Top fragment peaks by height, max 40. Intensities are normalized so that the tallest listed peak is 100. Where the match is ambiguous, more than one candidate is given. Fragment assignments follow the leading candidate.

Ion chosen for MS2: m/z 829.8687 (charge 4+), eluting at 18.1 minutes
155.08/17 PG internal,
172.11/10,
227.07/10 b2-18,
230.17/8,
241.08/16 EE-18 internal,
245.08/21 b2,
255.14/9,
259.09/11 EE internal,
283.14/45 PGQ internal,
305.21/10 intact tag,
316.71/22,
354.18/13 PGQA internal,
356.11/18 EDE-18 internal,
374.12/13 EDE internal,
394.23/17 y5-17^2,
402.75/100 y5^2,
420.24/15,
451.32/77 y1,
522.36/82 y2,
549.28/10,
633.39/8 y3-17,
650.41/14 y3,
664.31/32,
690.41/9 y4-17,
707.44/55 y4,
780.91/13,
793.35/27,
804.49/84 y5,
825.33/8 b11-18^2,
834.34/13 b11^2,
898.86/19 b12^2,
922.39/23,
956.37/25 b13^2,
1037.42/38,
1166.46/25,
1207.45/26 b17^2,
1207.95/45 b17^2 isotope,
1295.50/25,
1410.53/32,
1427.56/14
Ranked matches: {"DEDEEDEEDK[+304.2071]EEDEEEDVPGQAK[+304.2071]": "90%"}
Chemical formula: C122[13C]14H208N28[15N]4O63 | Theoretical neutral mass: 3315.4407 Da | Bonds covered: 10 of 22 | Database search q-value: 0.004 | From protein: Calreticulin (CALR, P27797) | Protein positions: 392-414 | Species: Homo sapiens | Measured neutral mass: 3315.446 Da | Order not fixed by the main ion series: D1-E2, D3-E11, E14-D17

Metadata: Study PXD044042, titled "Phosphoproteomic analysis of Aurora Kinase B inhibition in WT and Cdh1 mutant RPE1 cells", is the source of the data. Sample from Homo sapiens. Experimental condition: strain: RPE1; material: cells; tmt mix: wild type and Cdh1 mutant, barasertib and untreated. Proteins were proteolysed with trypsin. Note that the data were acquired on Orbitrap Eclipse with HCD fragmentation.